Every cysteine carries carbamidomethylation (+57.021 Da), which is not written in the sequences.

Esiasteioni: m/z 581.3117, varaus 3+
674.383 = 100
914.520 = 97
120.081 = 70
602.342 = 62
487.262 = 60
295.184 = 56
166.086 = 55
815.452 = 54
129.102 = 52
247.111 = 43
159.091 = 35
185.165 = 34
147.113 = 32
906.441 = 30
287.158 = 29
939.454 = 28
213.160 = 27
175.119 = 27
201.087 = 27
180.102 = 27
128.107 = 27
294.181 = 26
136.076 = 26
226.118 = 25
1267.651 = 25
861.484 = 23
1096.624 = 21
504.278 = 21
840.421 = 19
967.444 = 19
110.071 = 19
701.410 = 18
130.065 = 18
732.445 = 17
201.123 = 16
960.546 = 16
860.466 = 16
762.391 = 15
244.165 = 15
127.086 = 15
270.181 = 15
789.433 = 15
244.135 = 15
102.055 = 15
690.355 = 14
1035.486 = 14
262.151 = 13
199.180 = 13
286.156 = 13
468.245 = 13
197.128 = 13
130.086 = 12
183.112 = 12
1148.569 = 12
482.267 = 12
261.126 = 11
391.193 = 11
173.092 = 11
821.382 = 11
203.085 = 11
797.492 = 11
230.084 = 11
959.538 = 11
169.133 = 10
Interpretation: LVGVPQLEGSGAFPNTR (confidence 99%)
Molecular formula: C77H124N22O24
Theoretical neutral mass: 1740.9159 Da
Error: -1.5 ppm
Explained intensity: 20%
Bond coverage: 8 of 16
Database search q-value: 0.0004
Order taken from the database: L1-V2, V4-Q6, G9-S10, G11-F13, P14-T16
What each peak is: imm E at 102.06, imm F at 120.08, y1 at 175.12, a2 at 185.17, b2 at 213.16, y4++ at 244.14, b3 at 270.18, y4 at 487.26, y7 at 762.39, y9 at 906.44, y10 at 1035.49, y11 at 1148.57

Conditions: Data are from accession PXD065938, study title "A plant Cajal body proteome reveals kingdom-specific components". Derived from Nicotiana benthamiana. Sample details: material: leaf nuclear fractions and isolated Cajal bodies; extract: fluorescence-activated sorted nuclei and particles, crosslink reversed; method: label-free, Orbitrap Exploris 480, top20 HCD; pooled peak list. The digestion used trypsin. These are deconvoluted peaks, so an ion of higher charge, the precursor included, can appear at its 1+ m/z.